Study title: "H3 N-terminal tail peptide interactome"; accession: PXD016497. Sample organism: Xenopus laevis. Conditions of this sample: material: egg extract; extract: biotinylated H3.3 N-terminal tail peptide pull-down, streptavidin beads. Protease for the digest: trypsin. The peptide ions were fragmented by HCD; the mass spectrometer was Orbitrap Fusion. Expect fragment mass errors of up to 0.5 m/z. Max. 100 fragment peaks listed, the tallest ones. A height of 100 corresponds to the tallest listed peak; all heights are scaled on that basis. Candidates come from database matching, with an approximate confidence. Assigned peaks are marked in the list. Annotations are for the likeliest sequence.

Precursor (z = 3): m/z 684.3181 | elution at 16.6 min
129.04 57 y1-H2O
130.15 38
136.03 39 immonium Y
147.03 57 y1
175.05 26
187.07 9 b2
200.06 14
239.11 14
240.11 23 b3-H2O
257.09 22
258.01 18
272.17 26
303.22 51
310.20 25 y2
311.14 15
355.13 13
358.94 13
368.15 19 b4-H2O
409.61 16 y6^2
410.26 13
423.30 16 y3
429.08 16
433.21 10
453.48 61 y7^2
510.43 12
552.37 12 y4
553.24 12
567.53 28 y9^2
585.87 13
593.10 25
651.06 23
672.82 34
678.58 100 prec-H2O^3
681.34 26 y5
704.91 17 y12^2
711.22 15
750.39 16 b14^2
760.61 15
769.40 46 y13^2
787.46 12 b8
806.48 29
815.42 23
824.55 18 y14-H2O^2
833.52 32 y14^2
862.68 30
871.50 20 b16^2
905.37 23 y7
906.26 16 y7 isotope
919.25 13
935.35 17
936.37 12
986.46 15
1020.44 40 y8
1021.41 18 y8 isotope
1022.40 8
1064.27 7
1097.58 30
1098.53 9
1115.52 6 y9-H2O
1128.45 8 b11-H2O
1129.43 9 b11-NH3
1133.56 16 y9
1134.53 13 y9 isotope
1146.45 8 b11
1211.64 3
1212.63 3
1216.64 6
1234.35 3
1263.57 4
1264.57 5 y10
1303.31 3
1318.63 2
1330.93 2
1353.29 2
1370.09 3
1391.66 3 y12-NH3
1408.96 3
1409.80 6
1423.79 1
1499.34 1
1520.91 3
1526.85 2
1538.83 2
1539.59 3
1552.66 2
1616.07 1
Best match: EGAQKEGSMLDSHEELYK
Confidence: 99%
Modifications: none
Calculated mass: 2049.9313 Da
Error: +0.6 ppm
Share of listed intensity explained: 54%
Residues the ladder does not order: E1-G2, A3-Q4, G7-S8